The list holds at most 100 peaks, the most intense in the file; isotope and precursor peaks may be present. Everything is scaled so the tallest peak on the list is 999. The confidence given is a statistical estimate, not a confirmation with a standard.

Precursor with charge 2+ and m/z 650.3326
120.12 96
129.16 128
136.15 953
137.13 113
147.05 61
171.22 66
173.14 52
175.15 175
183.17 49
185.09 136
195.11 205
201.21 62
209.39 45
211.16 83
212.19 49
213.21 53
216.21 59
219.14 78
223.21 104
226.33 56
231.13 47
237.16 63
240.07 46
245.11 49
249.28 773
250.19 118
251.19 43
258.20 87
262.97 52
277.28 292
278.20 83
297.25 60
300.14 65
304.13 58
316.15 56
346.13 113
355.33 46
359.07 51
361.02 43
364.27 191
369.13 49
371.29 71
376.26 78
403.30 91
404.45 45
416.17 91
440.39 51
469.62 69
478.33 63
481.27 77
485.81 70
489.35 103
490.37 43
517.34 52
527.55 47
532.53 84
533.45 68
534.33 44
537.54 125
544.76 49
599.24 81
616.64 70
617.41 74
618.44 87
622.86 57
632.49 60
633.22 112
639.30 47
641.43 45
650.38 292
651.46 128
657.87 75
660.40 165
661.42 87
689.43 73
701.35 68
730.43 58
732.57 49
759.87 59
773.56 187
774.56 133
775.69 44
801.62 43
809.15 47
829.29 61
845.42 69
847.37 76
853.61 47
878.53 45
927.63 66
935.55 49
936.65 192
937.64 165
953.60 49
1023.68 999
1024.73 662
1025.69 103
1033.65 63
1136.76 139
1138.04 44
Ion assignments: 175.15 y1 +R, 403.30 y3 +VE, 532.53 y4 +E, 660.40 y5 +Q, 773.56 y6 +L, 936.65 y7 +Y, 1023.68 y8 +S, 1136.76 y9 +L, 277.28 b2 +YL, 364.27 b3 +S, 249.28 a2, 661.42 y5 13C, 1024.73 y8 13C
Proposed peptide: YLSYLQEVER
Confidence: 99%
Chemical formula: C59H90N14O19
Precursor error: -0.0 ppm
Share of listed intensity explained: 36%
Protein: peptidoglycan glycosyltransferase (DR_0479, Q9RX36)
Protein's organism: Deinococcus radiodurans
Measured neutral mass: 1298.651 Da
Order not shown by the fragments: V8-E9

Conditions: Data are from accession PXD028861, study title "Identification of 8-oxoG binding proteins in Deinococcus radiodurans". The sample was prepared from Deinococcus radiodurans R1 = ATCC 13939 = DSM 20539. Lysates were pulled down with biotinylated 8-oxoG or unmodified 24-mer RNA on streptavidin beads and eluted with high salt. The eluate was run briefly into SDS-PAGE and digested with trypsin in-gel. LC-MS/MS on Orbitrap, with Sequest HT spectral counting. Sample details: strain: R1 (ATCC 13939); material: whole-cell lysate; genotype: wild type; treatment: 8-oxoG-modified RNA bait; medium: TGY; time: harvested at OD600 0.8; extract: RNA affinity pull-down eluate. Proteolytic enzyme: trypsin. Fragmentation type: HCD. Expect fragment mass errors of up to 0.5 m/z.